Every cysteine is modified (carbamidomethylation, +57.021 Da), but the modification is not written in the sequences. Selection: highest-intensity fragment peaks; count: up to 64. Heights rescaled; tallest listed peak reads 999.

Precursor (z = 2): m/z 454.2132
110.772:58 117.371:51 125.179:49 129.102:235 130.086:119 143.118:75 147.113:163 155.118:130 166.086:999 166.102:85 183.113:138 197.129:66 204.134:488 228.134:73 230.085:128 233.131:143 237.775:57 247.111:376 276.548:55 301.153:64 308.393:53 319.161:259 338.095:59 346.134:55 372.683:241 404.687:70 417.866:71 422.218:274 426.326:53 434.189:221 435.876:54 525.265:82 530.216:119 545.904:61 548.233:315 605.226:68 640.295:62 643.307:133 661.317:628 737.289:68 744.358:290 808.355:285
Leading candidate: VM(ox)LNDN(deam)GK (prob. 99%)
Modified residues: oxidation on M2 and deamidation on N6
Molecular formula: C36H62N10O15S
Calculated mass: 906.4117 Da
Precursor error: +0.2 ppm
Share of listed intensity explained: 61%
Bonds covered: 7 of 7
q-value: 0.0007
Source protein: Mitochondrial inner membrane m-AAA protease component YTA12 (YTA12, P40341)
Position in protein: 234-241
Residues the ladder does not order: none
Peak annotations: 129.102 (y1-H2O); 130.086 (y1-NH3); 147.113 (y1); 183.113 (b2-CH4SO); 204.134 (y2); 228.134 (LN internal); 247.111 (b2); 301.153 (y3-H2O); 319.161 (y3); 422.218 (parent-CH4SO(2+)); 434.189 (y4); 525.265 (b5-CH4SO); 530.216 (y5-H2O); 548.233 (y5); 640.295 (b6-CH4SO); 643.307 (y6-H2O); 661.317 (y6); 744.358 (y7-CH4SO); 808.355 (y7)

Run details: This sample is of Saccharomyces cerevisiae origin. The sample: material: mitochondria. For digestion, trypsin was used. Mass spectrometer: Orbitrap Exploris 480.